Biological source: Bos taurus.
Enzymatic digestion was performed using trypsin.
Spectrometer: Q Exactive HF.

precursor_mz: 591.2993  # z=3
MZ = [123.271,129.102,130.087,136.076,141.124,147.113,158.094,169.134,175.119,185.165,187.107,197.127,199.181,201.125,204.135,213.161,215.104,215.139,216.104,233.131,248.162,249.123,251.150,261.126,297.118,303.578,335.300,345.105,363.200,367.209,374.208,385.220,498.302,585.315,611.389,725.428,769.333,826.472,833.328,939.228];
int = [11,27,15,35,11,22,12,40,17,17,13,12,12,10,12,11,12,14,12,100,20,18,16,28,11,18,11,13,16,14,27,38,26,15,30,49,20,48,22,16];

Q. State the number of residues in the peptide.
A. 16 amino acid residues.

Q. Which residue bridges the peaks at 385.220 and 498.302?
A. Observed 113.082, residue mass 113.084, matched to leucine or isoleucine (L/I).

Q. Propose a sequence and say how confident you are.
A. M[Oxidation]ILDDGGDLTNLIHTK (0.99)

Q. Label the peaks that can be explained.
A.
147.113	y1
248.162	y2
385.220	y3
498.302	y4
611.389	y5
725.428	y6
826.472	y7
261.126	b2
374.208	b3
833.328	b8
129.102	y1-H2O
130.087	y1-NH3
367.209	y3-H2O
197.127	b2-CH4SO
769.333	b8-CH4SO
233.131	a2
215.139	int LT
251.150	int IH
345.105	int DDGG

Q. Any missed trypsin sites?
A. The peptide contains none.